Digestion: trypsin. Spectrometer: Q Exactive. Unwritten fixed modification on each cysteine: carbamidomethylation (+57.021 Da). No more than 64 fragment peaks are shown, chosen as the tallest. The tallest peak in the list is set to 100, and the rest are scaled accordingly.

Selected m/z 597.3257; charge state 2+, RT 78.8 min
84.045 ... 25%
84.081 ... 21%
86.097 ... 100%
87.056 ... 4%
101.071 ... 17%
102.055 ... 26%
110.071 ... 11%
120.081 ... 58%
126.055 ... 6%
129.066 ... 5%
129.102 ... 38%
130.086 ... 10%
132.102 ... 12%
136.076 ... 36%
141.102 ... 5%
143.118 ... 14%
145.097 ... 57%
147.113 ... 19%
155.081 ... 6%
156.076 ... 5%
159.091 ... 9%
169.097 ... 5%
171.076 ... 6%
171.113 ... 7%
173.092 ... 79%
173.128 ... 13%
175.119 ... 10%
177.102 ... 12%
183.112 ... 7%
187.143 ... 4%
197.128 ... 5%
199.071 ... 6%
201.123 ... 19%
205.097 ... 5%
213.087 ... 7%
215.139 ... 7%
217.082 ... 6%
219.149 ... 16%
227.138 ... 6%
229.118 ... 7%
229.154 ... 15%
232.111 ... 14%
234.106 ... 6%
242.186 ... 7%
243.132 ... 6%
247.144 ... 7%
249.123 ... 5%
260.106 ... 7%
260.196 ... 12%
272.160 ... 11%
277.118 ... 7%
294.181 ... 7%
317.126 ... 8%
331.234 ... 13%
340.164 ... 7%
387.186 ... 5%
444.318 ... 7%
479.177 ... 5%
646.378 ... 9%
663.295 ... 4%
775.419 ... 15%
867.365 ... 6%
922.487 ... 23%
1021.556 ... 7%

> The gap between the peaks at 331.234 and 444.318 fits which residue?
The gap equals 113.084 and corresponds to leucine or isoleucine (L/I), which has a residue mass of 113.084.

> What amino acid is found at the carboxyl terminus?
K, lysine.

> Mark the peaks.
imm E-H2O at 84.045; imm K-NH3 at 84.081; imm L/I at 86.097; imm E at 102.055; imm F at 120.081; y1-H2O at 129.102; y1-NH3 at 130.086; internal-AV-CO at 143.118; a2 at 145.097; y1 at 147.113; b2-H2O at 155.081; internal-AV at 171.113; b2 at 173.092; internal-ES-H2O at 199.071; internal-DI-CO at 201.123; internal-ES at 217.082; internal-VF-CO at 219.149; internal-DI at 229.118; y2-H2O at 242.186; internal-VF at 247.144; internal-FE-CO at 249.123; y2 at 260.196; b3 at 272.160; internal-FE at 277.118; y3 at 331.234; internal-SDIA at 387.186; y4 at 444.318; internal-FESD at 479.177; y6 at 646.378; y7 at 775.419; y8 at 922.487; y9 at 1021.556

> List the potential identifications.
* TAVFESDIALK: 0.99

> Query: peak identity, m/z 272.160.
The annotation at m/z 272.160 is b3, which stands for the first 3 residues (TAV), charge 1+.

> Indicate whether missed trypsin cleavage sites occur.
It has none.

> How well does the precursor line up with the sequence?
Since the calculated m/z is 597.3243, the error works out to +2.4 ppm.

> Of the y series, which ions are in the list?
y1, y2, y3, y4, y6, y7, y8 and y9.